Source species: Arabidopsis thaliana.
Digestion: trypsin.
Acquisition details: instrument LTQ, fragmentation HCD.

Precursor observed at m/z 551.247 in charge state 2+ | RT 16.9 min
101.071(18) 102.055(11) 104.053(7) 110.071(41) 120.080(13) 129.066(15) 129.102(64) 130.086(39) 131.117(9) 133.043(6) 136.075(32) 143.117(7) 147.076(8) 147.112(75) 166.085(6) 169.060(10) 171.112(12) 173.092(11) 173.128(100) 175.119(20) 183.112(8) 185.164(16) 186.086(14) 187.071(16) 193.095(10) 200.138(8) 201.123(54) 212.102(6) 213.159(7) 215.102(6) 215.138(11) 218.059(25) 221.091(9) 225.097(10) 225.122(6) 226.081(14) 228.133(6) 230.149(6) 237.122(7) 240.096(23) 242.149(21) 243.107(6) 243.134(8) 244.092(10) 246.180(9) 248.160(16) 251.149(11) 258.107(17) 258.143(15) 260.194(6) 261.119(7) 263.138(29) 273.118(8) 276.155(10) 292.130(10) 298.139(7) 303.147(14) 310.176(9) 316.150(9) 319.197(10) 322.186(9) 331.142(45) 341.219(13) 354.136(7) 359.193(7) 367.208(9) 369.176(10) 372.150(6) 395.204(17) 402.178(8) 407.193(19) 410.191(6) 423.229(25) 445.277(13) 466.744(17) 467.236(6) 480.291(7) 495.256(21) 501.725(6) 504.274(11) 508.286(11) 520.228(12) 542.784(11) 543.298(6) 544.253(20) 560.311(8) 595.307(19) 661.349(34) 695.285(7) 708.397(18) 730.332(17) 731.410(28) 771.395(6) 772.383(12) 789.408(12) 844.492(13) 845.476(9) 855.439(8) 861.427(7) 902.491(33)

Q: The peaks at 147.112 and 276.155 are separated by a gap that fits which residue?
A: The gap amounts to 129.043; the matching residue is glutamate (E) at residue mass 129.043.

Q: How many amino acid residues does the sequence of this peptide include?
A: The peptide is 9 residues long.

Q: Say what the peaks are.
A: 147.112 y1; 276.155 y2; 407.193 y3; 544.253 y4; 730.332 y5; 501.725 y8²⁺; 187.071 b2; 244.092 b3; 372.150 b4; 695.285 b6; 129.102 y1-H2O; 130.086 y1-NH3; 258.143 y2-H2O; 169.060 b2-H2O; 226.081 b3-H2O; 354.136 b4-H2O; 273.118 internal SGQ; 101.071 imm. Q; 102.055 imm. E; 104.053 imm. M; 110.071 imm. H

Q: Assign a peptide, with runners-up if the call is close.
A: [Acetyl]-GSGQWHMEK - high, 90%

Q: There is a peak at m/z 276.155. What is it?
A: mz=276.155; ion=y2; description=the last 2 residues (EK), charge 1+

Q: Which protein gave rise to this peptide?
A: Glucose-6-phosphate 1-dehydrogenase 5, cytoplasmic (G6PD5, Q9LK23), residues 2 to 10; the same sequence is also encoded elsewhere (other genes: 2).

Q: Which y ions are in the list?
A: y1, y2, y3, y4, y5 and y8.

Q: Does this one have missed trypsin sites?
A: The peptide contains none.